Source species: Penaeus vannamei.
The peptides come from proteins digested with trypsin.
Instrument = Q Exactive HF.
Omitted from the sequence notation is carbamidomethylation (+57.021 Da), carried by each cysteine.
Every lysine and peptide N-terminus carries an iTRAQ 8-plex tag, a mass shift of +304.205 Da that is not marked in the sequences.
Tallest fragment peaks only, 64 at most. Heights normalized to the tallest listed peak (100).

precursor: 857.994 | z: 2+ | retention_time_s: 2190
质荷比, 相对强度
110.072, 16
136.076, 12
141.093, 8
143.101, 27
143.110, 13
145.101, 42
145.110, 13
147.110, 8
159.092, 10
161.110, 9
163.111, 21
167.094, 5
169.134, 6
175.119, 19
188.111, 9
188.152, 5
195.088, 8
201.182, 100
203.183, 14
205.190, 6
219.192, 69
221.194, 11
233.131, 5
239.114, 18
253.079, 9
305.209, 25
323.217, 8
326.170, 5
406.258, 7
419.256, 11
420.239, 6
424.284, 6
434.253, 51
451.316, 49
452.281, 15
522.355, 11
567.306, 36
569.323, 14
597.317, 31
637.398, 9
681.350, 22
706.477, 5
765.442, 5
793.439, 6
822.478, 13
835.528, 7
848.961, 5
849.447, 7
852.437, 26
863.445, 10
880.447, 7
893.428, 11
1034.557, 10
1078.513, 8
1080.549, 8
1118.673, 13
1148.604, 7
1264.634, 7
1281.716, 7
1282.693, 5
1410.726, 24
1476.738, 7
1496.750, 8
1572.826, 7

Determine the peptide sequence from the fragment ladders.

The precursor at m/z 857.994, charge 2+, has a neutral mass of 1713.973 Da.

y series (read from the C-terminus; start 19.018, water plus a proton):
y1 451.316: +432.298 = K(+304.21)
y2 522.355: +71.039 = A
y4 706.477: +184.122 = a mass that would fit A + L/I
y5 835.528: +129.051 = E
y 1118.673: +283.145 = a mass that would fit P + W
From the last y ion to the intact peptide (MH+): 596.31 = a mass that would fit E + Y, after taking off the terminal +304.21

b ladder as read from the N-terminus, with a proton (1.007) as the base:
b1 434.253: +433.246 = E with the terminal +304.21
b2 597.317: +163.064 = Y
b4 793.439: +196.122 = a mass that would fit P + V
b 1080.549: +287.110 = a mass that would fit T + W
From the last b ion up to MH+ less water: 616.42 = a gap of unknown composition

Given the precursor mass, the b ion at 793.439 and the y ion at 835.528 break bonds that are 87.02 apart: S
Given the precursor mass, the b ion at 1080.549 and the y ion at 706.477 break bonds that are 71.04 apart: A
Given the precursor mass, the b ion at 1080.549 and the y ion at 522.355 break bonds that are 113.08 apart: L/I

Combined: EY(196.122 Da)SEALAK. These steps give only the mass of each gap. Any L could be I.

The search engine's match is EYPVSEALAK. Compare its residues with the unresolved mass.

196.122 = PV (calculated 196.121)
Calculated mass 1713.976 Da; observed 1713.973 Da.

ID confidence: confident
Fragment matches:
451.316  y_1
522.355  y_2
706.477  y_4
835.528  y_5
1118.673  y_8
434.253  b_1
597.317  b_2
793.439  b_4
1080.549  b_7
406.258  a_1
569.323  a_2
765.442  a_4
136.076  imm(Y)
305.209  intact tag
Probably co-isolated: FDNPDGGAWK, charge 2, m/z 857.95; its peaks: b_2 567.306, y_2 637.398, b_3 681.350, y_5 822.478, b_5 893.428, y_7 1034.557, b_8 1078.513, y_8 1148.604